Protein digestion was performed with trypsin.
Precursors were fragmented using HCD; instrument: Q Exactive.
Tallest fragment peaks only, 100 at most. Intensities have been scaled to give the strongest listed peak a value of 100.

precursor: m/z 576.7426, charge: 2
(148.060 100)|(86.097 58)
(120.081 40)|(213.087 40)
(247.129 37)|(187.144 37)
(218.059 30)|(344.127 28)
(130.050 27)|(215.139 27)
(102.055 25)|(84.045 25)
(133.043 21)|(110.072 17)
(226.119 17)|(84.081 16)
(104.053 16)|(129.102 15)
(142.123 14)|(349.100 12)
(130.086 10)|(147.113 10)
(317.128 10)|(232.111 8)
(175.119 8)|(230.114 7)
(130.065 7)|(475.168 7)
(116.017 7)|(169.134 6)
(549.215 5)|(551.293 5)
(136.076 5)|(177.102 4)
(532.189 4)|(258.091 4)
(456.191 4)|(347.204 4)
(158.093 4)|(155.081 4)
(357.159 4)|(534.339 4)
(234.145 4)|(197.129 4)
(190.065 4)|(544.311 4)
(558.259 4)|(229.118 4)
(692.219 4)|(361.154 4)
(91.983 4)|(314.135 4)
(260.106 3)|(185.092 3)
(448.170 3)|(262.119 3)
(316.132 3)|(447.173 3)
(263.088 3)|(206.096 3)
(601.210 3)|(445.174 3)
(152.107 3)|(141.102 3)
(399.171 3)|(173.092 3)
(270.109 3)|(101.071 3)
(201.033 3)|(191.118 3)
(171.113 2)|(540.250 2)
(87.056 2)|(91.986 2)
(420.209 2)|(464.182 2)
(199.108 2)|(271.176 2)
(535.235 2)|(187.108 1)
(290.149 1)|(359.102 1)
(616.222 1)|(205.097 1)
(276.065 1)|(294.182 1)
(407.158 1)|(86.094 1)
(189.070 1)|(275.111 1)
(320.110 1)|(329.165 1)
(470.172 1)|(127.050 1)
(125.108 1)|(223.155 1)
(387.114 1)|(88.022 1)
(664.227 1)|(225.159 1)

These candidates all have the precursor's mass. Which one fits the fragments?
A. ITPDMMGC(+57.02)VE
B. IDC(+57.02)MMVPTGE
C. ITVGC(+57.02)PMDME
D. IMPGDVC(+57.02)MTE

ITPDMMGC(+57.02)VE, choice A. Count the b and y ions that match: 6 for A, 2 for B, 2 for C and 1 for D.

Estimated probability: 0.99
Identified fragments: imm E-H2O at 84.045; imm L/I at 86.097; imm E at 102.055; imm M at 104.053; y1-H2O+ at 130.050; imm C(cam) at 133.043; y1+ at 148.060; a2+ at 187.144; b2-H2O+ at 197.129; b2+ at 215.139; y2-H2O+ at 229.118; y2+ at 247.129; b3-H2O+ at 294.182; int(TPD) at 314.135; int(GC(+57.02)V) at 317.128; int(MMG) at 320.110; int(PDM) at 344.127; int(MGC(+57.02)) at 349.100; y3+ at 407.158; int(TPDM) at 445.174; int(MGC(+57.02)V) at 448.170; y4+ at 464.182; int(PDMM) at 475.168; int(PDMMG) at 532.189; b5-H2O+ at 540.250; b5+ at 558.259; int(PDMMGC(+57.02)) at 692.219